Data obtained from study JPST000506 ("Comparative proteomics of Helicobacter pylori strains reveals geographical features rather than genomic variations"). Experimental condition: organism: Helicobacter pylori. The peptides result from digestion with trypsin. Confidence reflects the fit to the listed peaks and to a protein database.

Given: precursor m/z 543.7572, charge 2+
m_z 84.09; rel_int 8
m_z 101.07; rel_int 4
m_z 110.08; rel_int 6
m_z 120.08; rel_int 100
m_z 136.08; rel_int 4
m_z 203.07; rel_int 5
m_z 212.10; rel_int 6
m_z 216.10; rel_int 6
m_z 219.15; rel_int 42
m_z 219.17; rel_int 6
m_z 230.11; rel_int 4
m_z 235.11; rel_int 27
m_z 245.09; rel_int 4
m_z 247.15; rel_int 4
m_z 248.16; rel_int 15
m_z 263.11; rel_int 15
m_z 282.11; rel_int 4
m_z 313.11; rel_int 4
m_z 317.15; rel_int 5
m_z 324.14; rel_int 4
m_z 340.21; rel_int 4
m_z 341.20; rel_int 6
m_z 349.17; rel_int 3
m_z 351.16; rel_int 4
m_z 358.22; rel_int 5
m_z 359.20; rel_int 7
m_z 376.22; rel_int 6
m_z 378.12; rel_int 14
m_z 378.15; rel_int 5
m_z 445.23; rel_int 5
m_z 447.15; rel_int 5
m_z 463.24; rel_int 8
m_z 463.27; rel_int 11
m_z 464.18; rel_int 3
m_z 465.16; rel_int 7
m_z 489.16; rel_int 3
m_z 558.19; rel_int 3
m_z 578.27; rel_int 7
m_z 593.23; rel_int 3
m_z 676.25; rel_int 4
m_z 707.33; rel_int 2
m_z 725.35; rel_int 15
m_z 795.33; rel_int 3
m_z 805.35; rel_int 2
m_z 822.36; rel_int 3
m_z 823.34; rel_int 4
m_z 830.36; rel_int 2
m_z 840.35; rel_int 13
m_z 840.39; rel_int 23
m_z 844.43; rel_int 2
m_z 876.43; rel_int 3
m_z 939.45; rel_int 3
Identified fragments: y2 at 248.16 | y3 at 376.22 | y5 at 578.27 | y6 at 725.35 | y7 at 840.39 | y8 at 939.45 | b2 at 247.15 | y3-H2O at 358.22 | y4-H2O at 445.23 | y6-H2O at 707.33 | y7-H2O at 822.36 | y7-NH3 at 823.34 | a2 at 219.15 | int(SQT) at 317.15 | int(DFDS) at 465.16
Rank 1: FVDFDSQTK [99%]
Error: -2.8 ppm; Explained intensity: 32%; Observed mass: 1085.500 Da